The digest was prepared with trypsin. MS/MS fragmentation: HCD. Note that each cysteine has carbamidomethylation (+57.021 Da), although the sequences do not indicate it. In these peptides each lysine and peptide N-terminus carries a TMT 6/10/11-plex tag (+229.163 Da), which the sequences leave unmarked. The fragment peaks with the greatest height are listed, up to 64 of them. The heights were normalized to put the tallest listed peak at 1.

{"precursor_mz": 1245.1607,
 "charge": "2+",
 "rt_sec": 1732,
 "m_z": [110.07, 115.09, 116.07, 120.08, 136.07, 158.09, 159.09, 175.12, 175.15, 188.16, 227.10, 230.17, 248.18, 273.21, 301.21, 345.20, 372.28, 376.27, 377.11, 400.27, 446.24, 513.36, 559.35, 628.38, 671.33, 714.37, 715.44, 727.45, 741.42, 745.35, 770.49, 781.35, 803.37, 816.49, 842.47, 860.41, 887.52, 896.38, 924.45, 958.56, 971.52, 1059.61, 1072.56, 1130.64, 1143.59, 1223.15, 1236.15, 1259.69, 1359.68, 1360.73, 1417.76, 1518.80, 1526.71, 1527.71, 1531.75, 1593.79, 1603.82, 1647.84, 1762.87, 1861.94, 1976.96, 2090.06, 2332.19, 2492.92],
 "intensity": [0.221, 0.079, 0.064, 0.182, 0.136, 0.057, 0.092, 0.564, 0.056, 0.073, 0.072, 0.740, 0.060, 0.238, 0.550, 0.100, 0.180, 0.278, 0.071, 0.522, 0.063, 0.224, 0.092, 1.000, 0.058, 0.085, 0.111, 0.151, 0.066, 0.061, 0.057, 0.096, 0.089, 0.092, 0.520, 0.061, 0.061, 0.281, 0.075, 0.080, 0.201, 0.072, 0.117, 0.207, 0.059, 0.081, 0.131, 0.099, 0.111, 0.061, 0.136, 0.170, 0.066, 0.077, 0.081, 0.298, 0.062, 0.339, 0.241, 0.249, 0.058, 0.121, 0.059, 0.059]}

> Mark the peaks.
- 628.38: b4
- 230.17: intact tag
- 175.12: y1
- 301.21: b1
- 400.27: b2
- 842.47: b6
- 1647.84: y17
- 1861.94: y19
- 1762.87: y18
- 273.21: a1
- 513.36: b3
- 1130.64: y12
- 971.52: b7
- 372.28: a2
- 1518.80: y16
- 727.45: b5
- 1417.76: y15
- 1236.15: precursor-H2O++
- 2090.06: y21
- 1072.56: b8
- 715.44: y7
- 1359.68: b11
- 1259.69: y13
- 816.49: y8
- 559.35: y5
- 1531.75: b13
- 958.56: y10
- 1059.61: y11
- 1360.73: y14
- 887.52: y9
- 1976.96: y20
- 158.09: y1-NH3

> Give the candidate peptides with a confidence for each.
1) AVLDVDETGTEATAATGVATVIR (prob. 99%)

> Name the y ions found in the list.
y1, y5, y7, y8, y9, y10, y11, y12, y13, y14, y15, y16, y17, y18, y19, y20 and y21.

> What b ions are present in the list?
b1, b2, b3, b4, b5, b6, b7, b8, b11 and b13.